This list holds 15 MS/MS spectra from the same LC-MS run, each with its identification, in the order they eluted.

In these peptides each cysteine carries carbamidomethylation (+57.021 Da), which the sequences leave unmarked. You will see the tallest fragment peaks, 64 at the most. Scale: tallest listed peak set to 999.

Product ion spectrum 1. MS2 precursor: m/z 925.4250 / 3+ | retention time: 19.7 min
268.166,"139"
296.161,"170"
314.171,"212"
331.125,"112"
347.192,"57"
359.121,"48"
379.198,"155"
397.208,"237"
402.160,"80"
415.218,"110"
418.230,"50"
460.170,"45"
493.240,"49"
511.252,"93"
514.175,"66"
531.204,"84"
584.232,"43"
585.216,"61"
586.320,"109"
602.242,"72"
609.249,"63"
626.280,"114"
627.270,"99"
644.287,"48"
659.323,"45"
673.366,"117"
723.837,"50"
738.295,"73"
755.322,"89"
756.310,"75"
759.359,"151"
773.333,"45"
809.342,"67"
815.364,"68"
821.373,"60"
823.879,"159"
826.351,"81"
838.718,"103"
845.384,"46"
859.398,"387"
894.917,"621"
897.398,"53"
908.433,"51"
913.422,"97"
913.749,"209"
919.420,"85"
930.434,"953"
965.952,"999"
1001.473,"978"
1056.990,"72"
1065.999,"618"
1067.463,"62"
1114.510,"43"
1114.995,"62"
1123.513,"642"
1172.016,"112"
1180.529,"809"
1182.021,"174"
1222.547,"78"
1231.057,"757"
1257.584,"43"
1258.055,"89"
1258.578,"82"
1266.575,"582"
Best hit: ELATNDEAAAAAEAEERETESPAAEAK
Assignment confidence: 99%
Lower-ranked matches: none close
Chemical formula: C112H180N32O50; Cleavages seen: 17 of 26; Organism: Myxococcus xanthus; Order taken from the database: E1-L2, E16-S21, P22-A23, E25-K27
Fragment matches: 347.19 y3; 418.23 y4; 586.32 y6; 659.32 y12^2; 723.84 y13^2; 759.36 y14^2; 823.88 y15^2; 859.40 y16^2; 894.92 y17^2; 930.43 y18^2; 965.95 y19^2; 1001.47 y20^2; 1066.00 y21^2; 1123.51 y22^2; 1180.53 y23^2; 1231.06 y24^2; 1266.58 y25^2; 314.17 b3; 415.22 b4; 644.29 b6; 773.33 b7; 815.36 y15-NH3^2; 1056.99 y21-H2O^2; 1114.51 y22-H2O^2; 1115.00 y22-NH3^2; 1172.02 y23-NH3^2; 1222.55 y24-NH3^2; 1258.06 y25-NH3^2; 296.16 b3-H2O; 397.21 b4-H2O; 511.25 b5-H2O; 626.28 b6-H2O; 755.32 b7-H2O; 756.31 b7-NH3; 826.35 b8-H2O; 897.40 b9-H2O; 919.42 prec-H2O^3; 331.13 int. TND; 359.12 int. NDE; 402.16 int. ATND; 460.17 int. TNDE

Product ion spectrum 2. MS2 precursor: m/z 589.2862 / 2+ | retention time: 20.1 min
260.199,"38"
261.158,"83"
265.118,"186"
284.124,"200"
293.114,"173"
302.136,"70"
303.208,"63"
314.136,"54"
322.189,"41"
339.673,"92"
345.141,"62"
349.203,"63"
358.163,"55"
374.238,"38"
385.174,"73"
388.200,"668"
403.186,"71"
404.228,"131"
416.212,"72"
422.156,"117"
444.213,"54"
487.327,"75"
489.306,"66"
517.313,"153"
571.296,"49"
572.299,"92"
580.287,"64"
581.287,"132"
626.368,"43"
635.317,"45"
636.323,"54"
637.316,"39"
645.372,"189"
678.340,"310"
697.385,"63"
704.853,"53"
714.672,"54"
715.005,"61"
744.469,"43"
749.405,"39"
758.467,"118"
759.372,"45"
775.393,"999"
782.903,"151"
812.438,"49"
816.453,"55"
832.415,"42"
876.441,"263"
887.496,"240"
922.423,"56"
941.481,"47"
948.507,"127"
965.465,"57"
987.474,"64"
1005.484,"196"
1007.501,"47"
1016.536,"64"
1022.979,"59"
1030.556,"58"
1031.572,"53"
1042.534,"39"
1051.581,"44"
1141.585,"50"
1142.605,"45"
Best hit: ATETPPQMFR
Assignment confidence: 99%
Lower-ranked matches: none close
Chemical formula: C51H80N14O16S; Cleavages seen: 6 of 9; Organism: Myxococcus xanthus; Order taken from the database: A1-T2, Q7-M8, F9-R10
Fragment matches: 322.19 y2; 581.29 y4; 678.34 y5; 339.67 y5^2; 775.39 y6; 388.20 y6^2; 876.44 y7; 1005.48 y8; 302.14 b3; 403.19 b4; 987.47 y8-H2O; 284.12 b3-H2O; 385.17 b4-H2O; 580.29 prec-H2O^2

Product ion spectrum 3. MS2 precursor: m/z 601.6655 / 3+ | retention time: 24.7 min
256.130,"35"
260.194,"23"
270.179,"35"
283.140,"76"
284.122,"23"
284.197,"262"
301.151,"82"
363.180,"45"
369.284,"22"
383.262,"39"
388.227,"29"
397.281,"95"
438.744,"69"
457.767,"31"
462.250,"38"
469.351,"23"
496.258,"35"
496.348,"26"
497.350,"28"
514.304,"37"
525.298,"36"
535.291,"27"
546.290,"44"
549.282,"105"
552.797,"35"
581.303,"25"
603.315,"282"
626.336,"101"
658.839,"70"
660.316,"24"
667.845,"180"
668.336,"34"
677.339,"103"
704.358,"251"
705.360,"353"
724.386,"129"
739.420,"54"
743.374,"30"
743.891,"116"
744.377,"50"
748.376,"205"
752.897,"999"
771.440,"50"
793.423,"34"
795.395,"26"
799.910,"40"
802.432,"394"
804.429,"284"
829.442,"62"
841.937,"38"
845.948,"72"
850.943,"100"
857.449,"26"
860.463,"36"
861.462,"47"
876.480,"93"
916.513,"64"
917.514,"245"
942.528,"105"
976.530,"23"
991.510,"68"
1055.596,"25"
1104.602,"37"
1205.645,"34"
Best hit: LKQLGSSDLIAQSVGMR
Assignment confidence: 90%
Lower-ranked matches: none close
Chemical formula: C76H135N23O25S; Cleavages seen: 7 of 16; Organism: Myxococcus xanthus; Order taken from the database: L1-D8, G15-R17
Fragment matches: 363.18 y3; 462.25 y4; 549.28 y5; 677.34 y6; 748.38 y7; 861.46 y8; 829.44 b8; 942.53 b9; 660.32 y6-NH3
Likely interfering peptide: NSVGLETLDHLTHNVR, 3+, precursor 602.31. Ions: 301.15 b3; 388.23 y3; 626.34 y5; 739.42 y6; 876.48 y7; 991.51 y8; 1205.65 y10

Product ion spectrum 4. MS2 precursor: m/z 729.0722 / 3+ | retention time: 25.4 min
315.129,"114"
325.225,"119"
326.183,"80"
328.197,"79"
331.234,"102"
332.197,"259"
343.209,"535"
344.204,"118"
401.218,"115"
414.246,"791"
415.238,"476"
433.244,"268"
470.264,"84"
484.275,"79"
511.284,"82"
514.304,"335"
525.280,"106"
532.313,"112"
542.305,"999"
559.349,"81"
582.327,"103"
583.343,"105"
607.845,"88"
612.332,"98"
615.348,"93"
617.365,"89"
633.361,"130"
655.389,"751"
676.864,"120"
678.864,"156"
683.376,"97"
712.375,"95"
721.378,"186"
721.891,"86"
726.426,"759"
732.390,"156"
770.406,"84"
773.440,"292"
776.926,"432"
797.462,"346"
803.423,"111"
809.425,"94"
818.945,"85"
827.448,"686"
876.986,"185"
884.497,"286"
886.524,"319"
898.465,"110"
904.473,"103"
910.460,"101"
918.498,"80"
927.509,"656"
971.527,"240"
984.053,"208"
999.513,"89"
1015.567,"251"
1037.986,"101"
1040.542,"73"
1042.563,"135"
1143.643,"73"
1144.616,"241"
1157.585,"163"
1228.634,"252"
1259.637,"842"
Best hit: AFITVTPVKADASSAALQAPAR
Assignment confidence: 99%
Lower-ranked matches: none close
Chemical formula: C97H161N27O30; Cleavages seen: 17 of 21; Organism: Myxococcus xanthus; Order taken from the database: A1-F2, P7-V8, P20-R22
Fragment matches: 343.21 y3; 414.25 y4; 542.31 y5; 655.39 y6; 328.20 y6^2; 726.43 y7; 797.46 y8; 884.50 y9; 971.53 y10; 1042.56 y11; 1157.59 y12; 1228.63 y13; 678.86 y14^2; 776.93 y16^2; 827.45 y17^2; 876.99 y18^2; 927.51 y19^2; 984.05 y20^2; 332.20 b3; 433.24 b4; 532.31 b5; 633.36 b6; 1143.64 b11; 607.85 b12^2; 326.18 y3-NH3; 525.28 y5-NH3; 818.95 y17-NH3^2; 918.50 y19-H2O^2; 415.24 b4-H2O; 514.30 b5-H2O; 615.35 b6-H2O; 325.23 int. PVK; 511.28 int. PVKAD; 582.33 int. PVKADA
Likely interfering peptide: AQDEEIDVEVALK, 2+, precursor 729.87. Ions: 315.13 b3; 331.23 y3; 559.35 y5; 773.44 y7; 886.52 y8; 1015.57 y9; 1144.62 y10; 1259.64 y11

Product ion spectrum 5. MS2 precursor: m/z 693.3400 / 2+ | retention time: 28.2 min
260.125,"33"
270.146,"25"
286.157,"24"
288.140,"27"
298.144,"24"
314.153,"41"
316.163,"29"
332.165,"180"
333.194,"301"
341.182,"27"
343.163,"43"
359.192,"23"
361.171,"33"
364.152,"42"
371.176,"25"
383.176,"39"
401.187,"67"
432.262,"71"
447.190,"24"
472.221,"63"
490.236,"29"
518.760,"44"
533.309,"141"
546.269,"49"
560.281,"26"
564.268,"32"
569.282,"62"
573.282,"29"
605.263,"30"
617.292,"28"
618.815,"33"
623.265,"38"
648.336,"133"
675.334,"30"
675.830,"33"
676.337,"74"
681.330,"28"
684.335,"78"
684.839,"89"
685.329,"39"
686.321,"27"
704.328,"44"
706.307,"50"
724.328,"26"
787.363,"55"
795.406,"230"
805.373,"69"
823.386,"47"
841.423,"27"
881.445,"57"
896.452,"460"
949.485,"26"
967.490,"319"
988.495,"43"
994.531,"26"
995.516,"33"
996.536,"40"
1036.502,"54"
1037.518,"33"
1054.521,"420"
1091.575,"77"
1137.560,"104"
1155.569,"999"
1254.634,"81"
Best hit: MVTSATFDTVWK
Assignment confidence: 99%
Lower-ranked matches: none close
Chemical formula: C63H96N14O19S; Cleavages seen: 10 of 11; Organism: Myxococcus xanthus; Order taken from the database: W11-K12
Fragment matches: 333.19 y2; 432.26 y3; 533.31 y4; 648.34 y5; 795.41 y6; 896.45 y7; 967.49 y8; 1054.52 y9; 1155.57 y10; 1254.63 y11; 332.17 b3; 490.24 b5; 316.16 y2-NH3; 949.49 y8-H2O; 1036.50 y9-H2O; 518.76 y9-H2O^2; 1137.56 y10-H2O; 569.28 y10-H2O^2; 618.82 y11-H2O^2; 314.15 b3-H2O; 401.19 b4-H2O; 472.22 b5-H2O; 684.34 prec-H2O^2; 260.13 int. TSA; 286.16 int. VW; 359.19 int. VTSA; 361.17 int. TSAT; 364.15 int. TFD; 684.84 prec-H2O^2 M+1

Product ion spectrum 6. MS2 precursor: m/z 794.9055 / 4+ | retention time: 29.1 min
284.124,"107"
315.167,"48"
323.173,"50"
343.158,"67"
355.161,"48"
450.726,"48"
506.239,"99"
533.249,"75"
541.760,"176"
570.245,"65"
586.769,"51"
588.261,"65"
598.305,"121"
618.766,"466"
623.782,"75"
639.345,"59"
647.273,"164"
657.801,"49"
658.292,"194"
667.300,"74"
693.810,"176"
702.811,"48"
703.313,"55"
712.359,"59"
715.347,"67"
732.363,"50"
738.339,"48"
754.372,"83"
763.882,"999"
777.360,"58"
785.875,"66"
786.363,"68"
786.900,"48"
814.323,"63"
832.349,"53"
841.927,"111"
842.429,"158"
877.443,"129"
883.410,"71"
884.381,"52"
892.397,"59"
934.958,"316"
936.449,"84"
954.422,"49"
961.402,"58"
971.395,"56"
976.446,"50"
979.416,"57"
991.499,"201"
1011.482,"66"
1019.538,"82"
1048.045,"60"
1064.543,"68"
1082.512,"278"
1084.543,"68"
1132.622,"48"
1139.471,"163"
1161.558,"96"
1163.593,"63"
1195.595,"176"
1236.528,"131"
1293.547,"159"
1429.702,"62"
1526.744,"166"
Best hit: KPAENVDEQALIDAGVPPDKIGTFTMYEK
Assignment confidence: 90%
Lower-ranked matches: none close
Chemical formula: C141H222N34O47S; Cleavages seen: 12 of 28; Organism: Myxococcus xanthus; Order taken from the database: K1-V6, G15-V16, P18-I21, G22-K29
Fragment matches: 976.45 y8; 1429.70 y12; 715.35 y12^2; 1526.74 y13; 763.88 y13^2; 841.93 y15^2; 877.44 y16^2; 934.96 y17^2; 991.50 y18^2; 1048.05 y19^2; 639.35 b6; 754.37 b7; 883.41 b8; 1011.48 b9; 506.24 b9^2; 1082.51 b10; 541.76 b10^2; 1195.60 b11; 598.31 b11^2; 712.36 b13^2; 533.25 b10-NH3^2; 842.43 y15^2 M+1
Likely interfering peptide: ACEAEGLTFIGPPASAM[Oxidation]DSMGEK, 3+, precursor 795.69. Ions: 832.35 b8; 979.42 b9; 1139.47 y11; 1236.53 y12; 1293.55 y13

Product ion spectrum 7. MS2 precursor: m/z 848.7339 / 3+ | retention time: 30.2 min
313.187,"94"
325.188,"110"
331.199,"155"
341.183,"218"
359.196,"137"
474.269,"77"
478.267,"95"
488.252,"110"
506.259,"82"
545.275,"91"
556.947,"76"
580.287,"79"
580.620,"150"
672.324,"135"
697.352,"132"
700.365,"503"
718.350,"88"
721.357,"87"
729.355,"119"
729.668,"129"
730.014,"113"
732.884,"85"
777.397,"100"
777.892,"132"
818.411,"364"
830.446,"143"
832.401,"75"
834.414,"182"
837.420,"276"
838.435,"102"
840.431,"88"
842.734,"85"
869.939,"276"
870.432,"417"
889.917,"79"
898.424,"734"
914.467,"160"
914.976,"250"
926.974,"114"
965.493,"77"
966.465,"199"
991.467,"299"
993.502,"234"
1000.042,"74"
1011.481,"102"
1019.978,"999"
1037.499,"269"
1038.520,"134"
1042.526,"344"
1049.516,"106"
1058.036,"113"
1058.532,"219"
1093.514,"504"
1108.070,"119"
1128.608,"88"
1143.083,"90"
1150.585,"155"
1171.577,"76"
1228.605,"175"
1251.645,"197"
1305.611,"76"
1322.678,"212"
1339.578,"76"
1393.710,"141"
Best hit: TGSLFGWCGNAAATLAEHPEAVER
Assignment confidence: 99%
Lower-ranked matches: none close
Chemical formula: C110H166N32O36S; Cleavages seen: 15 of 23; Organism: Myxococcus xanthus; Order taken from the database: T1-L4, G9-N10, P19-E20, A21-R24
Fragment matches: 474.27 y4; 700.37 y6; 837.42 y7; 966.47 y8; 1037.50 y9; 1150.59 y10; 1251.65 y11; 1322.68 y12; 1393.71 y13; 697.35 y13^2; 732.88 y14^2; 818.41 y16^2; 898.42 y17^2; 991.47 y18^2; 1019.98 y19^2; 1093.51 y20^2; 359.20 b4; 506.26 b5; 889.92 y17-NH3^2; 341.18 b4-H2O; 488.25 b5-H2O; 545.28 b6-H2O; 331.20 a4; 478.27 a5; 842.73 prec-H2O^3

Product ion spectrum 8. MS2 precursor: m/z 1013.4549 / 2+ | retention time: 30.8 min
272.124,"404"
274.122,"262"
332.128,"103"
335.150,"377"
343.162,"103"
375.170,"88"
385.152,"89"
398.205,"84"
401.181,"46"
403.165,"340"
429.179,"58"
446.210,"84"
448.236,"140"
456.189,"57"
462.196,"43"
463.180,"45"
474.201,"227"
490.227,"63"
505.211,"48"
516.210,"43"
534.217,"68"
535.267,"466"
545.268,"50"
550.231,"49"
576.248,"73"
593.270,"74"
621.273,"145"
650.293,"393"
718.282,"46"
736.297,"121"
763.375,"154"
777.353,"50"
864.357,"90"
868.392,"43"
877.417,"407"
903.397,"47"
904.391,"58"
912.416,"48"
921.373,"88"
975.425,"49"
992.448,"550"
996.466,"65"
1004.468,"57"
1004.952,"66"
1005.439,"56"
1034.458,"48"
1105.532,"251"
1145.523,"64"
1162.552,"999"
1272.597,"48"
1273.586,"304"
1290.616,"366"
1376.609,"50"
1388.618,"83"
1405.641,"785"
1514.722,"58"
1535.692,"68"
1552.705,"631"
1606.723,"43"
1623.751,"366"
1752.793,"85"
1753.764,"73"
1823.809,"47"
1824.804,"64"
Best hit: AMAEAFDQGLDNLDSICR
Assignment confidence: 99%
Lower-ranked matches: none close
Chemical formula: C83H132N24O31S2; Cleavages seen: 15 of 17; Organism: Myxococcus xanthus; Order taken from the database: A1-M2, C17-R18
Fragment matches: 335.15 y2; 448.24 y3; 535.27 y4; 650.29 y5; 763.38 y6; 877.42 y7; 992.45 y8; 1105.53 y9; 1162.55 y10; 1290.62 y11; 1405.64 y12; 1552.71 y13; 1623.75 y14; 1752.79 y15; 1823.81 y16; 912.42 y16^2; 274.12 b3; 403.17 b4; 474.20 b5; 621.27 b6; 736.30 b7; 864.36 b8; 921.37 b9; 1034.46 b10; 1376.61 b13; 975.43 y8-NH3; 1145.52 y10-NH3; 1272.60 y11-H2O; 1273.59 y11-NH3; 1388.62 y12-NH3; 1535.69 y13-NH3; 1606.72 y14-NH3; 868.39 y15-NH3^2; 385.15 b4-H2O; 456.19 b5-H2O; 718.28 b7-H2O; 375.17 a4; 446.21 a5; 1004.95 prec-NH3^2; 272.12 int. AEA; 332.13 int. MAE; 343.16 int. LDN; 462.20 int. AFDQ; 463.18 int. EAFD; 1824.80 y16 M+1

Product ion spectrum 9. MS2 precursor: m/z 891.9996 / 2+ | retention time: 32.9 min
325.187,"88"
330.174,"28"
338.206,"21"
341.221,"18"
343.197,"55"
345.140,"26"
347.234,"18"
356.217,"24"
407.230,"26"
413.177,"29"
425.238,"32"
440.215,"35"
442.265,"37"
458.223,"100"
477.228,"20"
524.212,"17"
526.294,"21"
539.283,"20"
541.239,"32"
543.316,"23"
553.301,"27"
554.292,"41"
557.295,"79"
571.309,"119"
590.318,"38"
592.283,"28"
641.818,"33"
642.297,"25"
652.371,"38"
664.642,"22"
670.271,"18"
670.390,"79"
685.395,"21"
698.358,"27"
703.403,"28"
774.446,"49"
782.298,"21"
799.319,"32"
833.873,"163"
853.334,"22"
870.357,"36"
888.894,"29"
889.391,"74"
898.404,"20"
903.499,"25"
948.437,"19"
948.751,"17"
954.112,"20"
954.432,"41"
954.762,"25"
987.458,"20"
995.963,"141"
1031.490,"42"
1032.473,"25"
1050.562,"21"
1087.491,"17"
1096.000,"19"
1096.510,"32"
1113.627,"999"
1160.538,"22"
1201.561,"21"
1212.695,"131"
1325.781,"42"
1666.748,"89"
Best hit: LDTQLVPLEGGSATLLR
Assignment confidence: 90%
Lower-ranked matches: none close
Chemical formula: C78H135N21O26; Cleavages seen: 5 of 16; Organism: Myxococcus xanthus; Order taken from the database: L1-Q4, P7-L8, G10-R17
Fragment matches: 774.45 y8; 903.50 y9; 1113.63 y11; 1212.70 y12; 1325.78 y13; 458.22 b4; 571.31 b5; 440.22 b4-H2O; 553.30 b5-H2O; 652.37 b6-H2O; 543.32 a5; 325.19 int. TQL-H2O; 341.22 int. QLV; 343.20 int. TQL; 345.14 int. DTQ; 442.27 int. TQLV
Likely interfering peptide: ELLSFLPSNNQEEAPVQPCEDDAFRAEESLK, 4+, precursor 891.42. Ions: 356.22 b3; 590.32 b5; 703.40 b6; 1050.56 y9; 1666.75 y14

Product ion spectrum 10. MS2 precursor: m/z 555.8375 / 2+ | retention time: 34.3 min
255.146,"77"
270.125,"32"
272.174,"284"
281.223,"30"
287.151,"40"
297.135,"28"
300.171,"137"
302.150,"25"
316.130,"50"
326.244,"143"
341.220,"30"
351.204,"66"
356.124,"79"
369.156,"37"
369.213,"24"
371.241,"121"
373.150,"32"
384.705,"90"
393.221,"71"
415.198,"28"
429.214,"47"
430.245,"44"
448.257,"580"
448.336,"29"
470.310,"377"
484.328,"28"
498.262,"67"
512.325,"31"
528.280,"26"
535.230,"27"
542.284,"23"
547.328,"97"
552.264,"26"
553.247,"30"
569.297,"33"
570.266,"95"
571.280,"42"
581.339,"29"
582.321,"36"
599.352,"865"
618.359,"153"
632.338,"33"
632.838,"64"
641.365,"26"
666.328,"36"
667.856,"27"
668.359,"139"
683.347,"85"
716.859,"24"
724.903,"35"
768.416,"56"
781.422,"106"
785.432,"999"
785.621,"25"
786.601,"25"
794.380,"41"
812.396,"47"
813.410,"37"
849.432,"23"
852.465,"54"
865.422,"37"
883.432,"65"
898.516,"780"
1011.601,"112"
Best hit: VLLWEVVPR
Assignment confidence: 99%
Lower-ranked matches: none close
Chemical formula: C54H87N13O12; Cleavages seen: 7 of 8; Organism: Myxococcus xanthus; Order taken from the database: P8-R9
Fragment matches: 272.17 y2; 371.24 y3; 470.31 y4; 599.35 y5; 785.43 y6; 393.22 y6^2; 898.52 y7; 1011.60 y8; 326.24 b3; 512.33 b4; 641.37 b5; 255.15 y2-NH3; 581.34 y5-H2O; 582.32 y5-NH3; 384.71 y6-NH3^2; 484.33 a4; 547.33 prec-NH3^2; 300.17 int. LW; 316.13 int. WE; 415.20 int. WEV; 429.21 int. LWE; 528.28 int. LWEV

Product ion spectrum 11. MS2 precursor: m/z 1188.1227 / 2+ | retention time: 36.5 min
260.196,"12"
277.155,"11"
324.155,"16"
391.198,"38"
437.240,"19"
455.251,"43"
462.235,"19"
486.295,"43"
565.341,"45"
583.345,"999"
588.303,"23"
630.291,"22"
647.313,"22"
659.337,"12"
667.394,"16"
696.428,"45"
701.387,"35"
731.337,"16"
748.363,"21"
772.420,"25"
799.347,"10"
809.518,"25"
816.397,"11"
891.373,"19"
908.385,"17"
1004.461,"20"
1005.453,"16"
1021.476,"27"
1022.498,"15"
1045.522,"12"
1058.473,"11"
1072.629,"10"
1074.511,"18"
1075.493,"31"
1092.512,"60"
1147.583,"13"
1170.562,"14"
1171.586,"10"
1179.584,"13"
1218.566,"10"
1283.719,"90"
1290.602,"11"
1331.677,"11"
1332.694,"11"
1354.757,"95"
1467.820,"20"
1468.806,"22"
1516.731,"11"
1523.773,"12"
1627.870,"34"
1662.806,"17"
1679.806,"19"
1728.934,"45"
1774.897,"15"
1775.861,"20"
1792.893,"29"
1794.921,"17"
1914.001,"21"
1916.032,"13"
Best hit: YLNAGQTCIAPDYVLIPPELK
Assignment confidence: 99%
Lower-ranked matches: none close
Chemical formula: C109H171N25O32S; Cleavages seen: 13 of 20; Organism: Myxococcus xanthus; Order taken from the database: Y1-L2, G5-Q6, P11-V14, P18-E19, L20-K21
Fragment matches: 260.20 y2; 486.30 y4; 583.35 y5; 696.43 y6; 809.52 y7; 1283.72 y11; 1354.76 y12; 1627.87 y14; 1728.93 y15; 1914.00 y17; 277.16 b2; 391.20 b3; 462.24 b4; 647.31 b6; 748.36 b7; 908.39 b8; 1021.48 b9; 1092.51 b10; 1679.81 b15; 1792.89 b16; 565.34 y5-H2O; 630.29 b6-NH3; 731.34 b7-NH3; 891.37 b8-NH3; 1004.46 b9-NH3; 1074.51 b10-H2O; 1075.49 b10-NH3; 1774.90 b16-H2O; 1775.86 b16-NH3; 324.16 int. PPE; 437.24 int. IPPE; 588.30 int. PDYVL; 701.39 int. PDYVLI

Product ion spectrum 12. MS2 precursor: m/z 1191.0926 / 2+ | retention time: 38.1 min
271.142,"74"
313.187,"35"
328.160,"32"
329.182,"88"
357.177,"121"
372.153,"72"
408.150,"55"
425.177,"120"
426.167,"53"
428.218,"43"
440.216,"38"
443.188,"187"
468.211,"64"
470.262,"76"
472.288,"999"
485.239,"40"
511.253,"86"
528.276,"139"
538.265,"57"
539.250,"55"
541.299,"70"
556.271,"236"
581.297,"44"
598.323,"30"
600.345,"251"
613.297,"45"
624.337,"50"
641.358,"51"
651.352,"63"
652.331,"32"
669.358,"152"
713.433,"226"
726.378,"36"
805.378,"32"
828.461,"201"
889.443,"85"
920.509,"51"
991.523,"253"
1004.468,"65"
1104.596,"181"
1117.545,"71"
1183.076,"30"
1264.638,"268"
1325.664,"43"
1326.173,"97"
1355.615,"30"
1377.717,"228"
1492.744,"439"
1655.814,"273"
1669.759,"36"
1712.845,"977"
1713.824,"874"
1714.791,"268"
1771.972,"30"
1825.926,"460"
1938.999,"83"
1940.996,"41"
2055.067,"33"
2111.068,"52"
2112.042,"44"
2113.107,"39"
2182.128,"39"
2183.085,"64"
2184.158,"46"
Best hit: AQAGDILGYDLCLYDLQPSIR
Assignment confidence: 99%
Lower-ranked matches: none close
Chemical formula: C105H165N27O34S; Cleavages seen: 15 of 20; Organism: Myxococcus xanthus; Order taken from the database: A1-A3, P18-R21
Fragment matches: 472.29 y4; 600.35 y5; 713.43 y6; 828.46 y7; 991.52 y8; 1104.60 y9; 1264.64 y10; 1377.72 y11; 1492.74 y12; 1655.81 y13; 1712.85 y14; 1825.93 y15; 1939.00 y16; 2111.07 y18; 271.14 b3; 328.16 b4; 443.19 b5; 556.27 b6; 669.36 b7; 726.38 b8; 889.44 b9; 1004.47 b10; 1117.55 b11; 425.18 b5-H2O; 426.17 b5-NH3; 538.27 b6-H2O; 539.25 b6-NH3; 651.35 b7-H2O; 652.33 b7-NH3; 528.28 a6; 641.36 a7; 357.18 int. DLQ; 372.15 int. QAGD

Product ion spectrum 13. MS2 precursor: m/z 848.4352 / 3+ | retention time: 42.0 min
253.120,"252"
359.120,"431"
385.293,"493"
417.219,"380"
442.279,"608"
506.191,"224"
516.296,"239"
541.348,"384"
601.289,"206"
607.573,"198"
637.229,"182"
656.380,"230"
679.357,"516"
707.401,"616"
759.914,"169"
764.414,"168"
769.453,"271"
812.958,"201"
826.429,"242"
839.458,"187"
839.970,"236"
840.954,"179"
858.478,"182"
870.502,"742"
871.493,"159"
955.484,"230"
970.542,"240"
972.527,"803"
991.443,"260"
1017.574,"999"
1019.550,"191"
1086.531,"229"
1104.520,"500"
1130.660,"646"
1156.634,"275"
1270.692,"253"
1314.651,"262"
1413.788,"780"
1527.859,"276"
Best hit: DENFMLDPVLVNALNTQLVNQR
Assignment confidence: 90%
Lower-ranked matches: none close
Chemical formula: C110H179N31O36S; Cleavages seen: 10 of 21; Organism: Myxococcus xanthus; Order taken from the database: D1-N3, L6-D7, P8-V11, A13-L14, T16-L18, N20-R22
Fragment matches: 417.22 y3; 516.30 y4; 858.48 y7; 972.53 y8; 1156.63 y10; 1270.69 y11; 839.97 y15^2; 1019.55 y18^2; 359.12 b3; 506.19 b4; 637.23 b5; 955.48 y8-NH3
Likely interfering peptide: APNPWLFTLDVPGLR, 2+, precursor 848.46. Ions: 442.28 y4; 541.35 y5; 679.36 b6; 769.45 y7; 826.43 b7; 870.50 y8; 1017.57 y9; 1130.66 y10; 1413.79 y12

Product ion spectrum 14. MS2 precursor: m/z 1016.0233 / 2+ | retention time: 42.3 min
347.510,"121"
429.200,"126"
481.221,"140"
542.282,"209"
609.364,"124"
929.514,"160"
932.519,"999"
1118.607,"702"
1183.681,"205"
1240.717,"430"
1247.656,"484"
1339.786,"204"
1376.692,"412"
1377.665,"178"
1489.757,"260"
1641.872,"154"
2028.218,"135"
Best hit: IAIDELEEWPTLEGFIR
Assignment confidence: 90%
Lower-ranked matches: none close
Chemical formula: C94H143N21O29; Cleavages seen: 5 of 16; Organism: Myxococcus xanthus; Order taken from the database: I1-E5, P10-R17
Fragment matches: 932.52 y8; 1118.61 y9; 1247.66 y10; 1376.69 y11; 1489.76 y12; 542.28 b5; 429.20 int. AIDE

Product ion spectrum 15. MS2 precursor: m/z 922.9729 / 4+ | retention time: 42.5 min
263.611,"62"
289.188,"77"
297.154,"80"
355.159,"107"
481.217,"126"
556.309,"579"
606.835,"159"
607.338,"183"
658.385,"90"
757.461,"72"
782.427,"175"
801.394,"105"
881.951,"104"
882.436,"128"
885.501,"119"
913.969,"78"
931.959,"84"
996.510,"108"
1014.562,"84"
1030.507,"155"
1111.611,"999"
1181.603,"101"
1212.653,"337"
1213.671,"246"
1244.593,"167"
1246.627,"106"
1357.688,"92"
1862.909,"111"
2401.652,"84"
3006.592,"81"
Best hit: FVDLHGLPDSYLQNYVQSVMAVTPEQVQQLAAK
Assignment confidence: 90%
Lower-ranked matches: none close
Chemical formula: C166H258N42O51S; Cleavages seen: 10 of 32; Organism: Myxococcus xanthus; Order taken from the database: F1-L7, P8-Y11, Q13-V22, Q28-L30, A31-K33
Fragment matches: 289.19 y3; 658.39 y6; 757.46 y7; 885.50 y8; 1014.56 y9; 1111.61 y10; 556.31 y10^2; 1212.65 y11; 606.84 y11^2; 782.43 b7; 1244.59 b11; 1357.69 b12; 1030.51 b18-NH3^2; 355.16 int. PEQ; 607.34 y11^2 M+1

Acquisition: Organism: Myxococcus xanthus DK 1622. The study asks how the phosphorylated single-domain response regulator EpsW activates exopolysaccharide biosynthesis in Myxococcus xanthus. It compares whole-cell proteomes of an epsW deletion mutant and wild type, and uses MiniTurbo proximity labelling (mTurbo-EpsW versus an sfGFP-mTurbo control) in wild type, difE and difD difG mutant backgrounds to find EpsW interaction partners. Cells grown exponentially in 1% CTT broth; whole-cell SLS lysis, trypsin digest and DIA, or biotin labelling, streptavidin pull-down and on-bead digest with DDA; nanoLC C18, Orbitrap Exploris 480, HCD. Recorded for this sample: strain: DK1622 background; material: cells. Enzyme used for proteolysis: trypsin. Spectra were acquired by HCD fragmentation; the instrument was Orbitrap Exploris 480.